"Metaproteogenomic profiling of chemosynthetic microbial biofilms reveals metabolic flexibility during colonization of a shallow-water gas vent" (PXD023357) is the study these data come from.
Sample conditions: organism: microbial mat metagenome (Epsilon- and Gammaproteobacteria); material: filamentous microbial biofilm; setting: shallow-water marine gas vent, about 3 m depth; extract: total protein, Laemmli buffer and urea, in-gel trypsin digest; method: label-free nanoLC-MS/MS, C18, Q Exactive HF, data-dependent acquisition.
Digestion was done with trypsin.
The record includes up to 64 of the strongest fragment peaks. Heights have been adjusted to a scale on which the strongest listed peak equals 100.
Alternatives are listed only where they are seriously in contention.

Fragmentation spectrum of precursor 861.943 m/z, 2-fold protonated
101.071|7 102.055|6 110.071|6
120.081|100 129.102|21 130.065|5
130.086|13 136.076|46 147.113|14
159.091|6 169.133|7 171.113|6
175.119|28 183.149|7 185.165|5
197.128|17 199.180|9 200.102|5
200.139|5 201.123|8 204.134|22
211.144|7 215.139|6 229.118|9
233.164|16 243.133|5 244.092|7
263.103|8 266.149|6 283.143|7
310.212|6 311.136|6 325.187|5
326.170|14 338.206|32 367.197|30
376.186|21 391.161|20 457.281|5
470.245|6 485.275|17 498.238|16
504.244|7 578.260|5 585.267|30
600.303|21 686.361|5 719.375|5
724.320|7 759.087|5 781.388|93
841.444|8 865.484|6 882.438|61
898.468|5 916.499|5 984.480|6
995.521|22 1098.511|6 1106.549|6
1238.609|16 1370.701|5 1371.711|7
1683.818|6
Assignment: [-17.0265]-QLLFDQLTPVSMYGK (prob. 99%)
Chemical formula: C80H123N17O23S | Monoisotopic mass: 1721.8698 Da | Explained intensity: 73% | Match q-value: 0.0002 | Measured neutral mass: 1721.871 Da | Order not shown by the fragments: Q1-L3, P9-V10
What each peak is:
101.071|7[Q immonium] 102.055|6[?] 110.071|6[?]
120.081|100[F immonium] 129.102|21[y1-H2O] 130.065|5[?]
130.086|13[y1-NH3] 136.076|46[Y immonium] 147.113|14[y1]
159.091|6[?] 169.133|7[?] 171.113|6[?]
175.119|28[?] 183.149|7[?] 185.165|5[?]
197.128|17[a2] 199.180|9[?] 200.102|5[?]
200.139|5[?] 201.123|8[?] 204.134|22[y2]
211.144|7[?] 215.139|6[internal LT] 229.118|9[?]
233.164|16[?] 243.133|5[?] 244.092|7[internal DQ]
263.103|8[internal FD] 266.149|6[?] 283.143|7[?]
310.212|6[a3] 311.136|6[?] 325.187|5[?]
326.170|14[?] 338.206|32[b3] 367.197|30[y3]
376.186|21[internal LFD] 391.161|20[internal FDQ] 457.281|5[a4]
470.245|6[?] 485.275|17[b4] 498.238|16[y4]
504.244|7[internal LFDQ] 578.260|5[internal PVSMY] 585.267|30[y5]
600.303|21[b5] 686.361|5[?] 719.375|5[?]
724.320|7[?] 759.087|5[?] 781.388|93[y7]
841.444|8[b7] 865.484|6[?] 882.438|61[y8]
898.468|5[?] 916.499|5[?] 984.480|6[?]
995.521|22[y9] 1098.511|6[?] 1106.549|6[y10-NH3]
1238.609|16[y11] 1370.701|5[?] 1371.711|7[?]
1683.818|6[?]